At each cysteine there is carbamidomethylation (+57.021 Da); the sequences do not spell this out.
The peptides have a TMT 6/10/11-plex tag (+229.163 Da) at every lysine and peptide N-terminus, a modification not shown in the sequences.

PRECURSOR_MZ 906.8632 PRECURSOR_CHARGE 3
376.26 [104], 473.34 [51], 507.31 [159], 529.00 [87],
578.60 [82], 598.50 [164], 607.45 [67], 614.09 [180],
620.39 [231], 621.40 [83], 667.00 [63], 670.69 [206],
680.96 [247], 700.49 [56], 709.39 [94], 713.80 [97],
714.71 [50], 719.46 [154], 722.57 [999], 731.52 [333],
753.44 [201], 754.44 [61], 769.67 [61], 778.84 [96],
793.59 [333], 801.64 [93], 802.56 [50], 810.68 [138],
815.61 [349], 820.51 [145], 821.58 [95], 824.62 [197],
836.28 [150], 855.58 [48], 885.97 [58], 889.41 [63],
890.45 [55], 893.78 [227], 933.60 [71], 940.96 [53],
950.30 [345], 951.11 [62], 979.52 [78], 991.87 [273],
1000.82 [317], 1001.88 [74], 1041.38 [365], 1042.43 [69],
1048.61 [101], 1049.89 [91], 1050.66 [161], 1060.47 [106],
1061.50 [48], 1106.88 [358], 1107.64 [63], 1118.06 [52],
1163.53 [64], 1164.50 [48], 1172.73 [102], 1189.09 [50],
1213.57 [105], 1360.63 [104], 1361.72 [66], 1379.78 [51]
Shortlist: {"LKPMQVALSEDDLTVLMK": "very high, 99%"}
Modifications: only the fixed ones; Chemical formula: C113[13C]12H215N24[15N]3O34S2; Error: -0.1 ppm; Matched intensity: 38%; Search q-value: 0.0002; From protein: Intermembrane lipid transfer protein VPS13C (VPS13C, Q709C8); Position in protein: 1863-1880; Organism: Homo sapiens; Residues whose order the peaks leave open: L1-K2, P3-Q5
What each peak is:
376.26 [104] y1, 473.34 [51] ?, 507.31 [159] y2, 529.00 [87] b5^2,
578.60 [82] b6^2, 598.50 [164] ?, 607.45 [67] ?, 614.09 [180] b7^2,
620.39 [231] y3, 621.40 [83] y3 M+1, 667.00 [63] ?, 670.69 [206] b8^2,
680.96 [247] ?, 700.49 [56] b2, 709.39 [94] ?, 713.80 [97] b9^2,
714.71 [50] ?, 719.46 [154] y4, 722.57 [999] ?, 731.52 [333] ?,
753.44 [201] ?, 754.44 [61] ?, 769.67 [61] ?, 778.84 [96] b10^2,
793.59 [333] ?, 801.64 [93] ?, 802.56 [50] ?, 810.68 [138] ?,
815.61 [349] ?, 820.51 [145] y5, 821.58 [95] y5 M+1, 824.62 [197] ?,
836.28 [150] b11^2, 855.58 [48] ?, 885.97 [58] ?, 889.41 [63] ?,
890.45 [55] ?, 893.78 [227] b12^2, 933.60 [71] y6, 940.96 [53] ?,
950.30 [345] b13^2, 951.11 [62] ?, 979.52 [78] ?, 991.87 [273] ?,
1000.82 [317] b14^2, 1001.88 [74] ?, 1041.38 [365] ?, 1042.43 [69] ?,
1048.61 [101] y7, 1049.89 [91] b15^2, 1050.66 [161] ?, 1060.47 [106] ?,
1061.50 [48] ?, 1106.88 [358] b16^2, 1107.64 [63] ?, 1118.06 [52] ?,
1163.53 [64] ?, 1164.50 [48] ?, 1172.73 [102] ?, 1189.09 [50] ?,
1213.57 [105] ?, 1360.63 [104] ?, 1361.72 [66] ?, 1379.78 [51] y10

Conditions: The sample was prepared from Homo sapiens. Conditions of this sample: fraction: 2. The protease used was trypsin. The spectra come from Orbitrap Fusion Lumos, and fragmentation was by CID. Fragment m/z values are accurate only to about 0.5.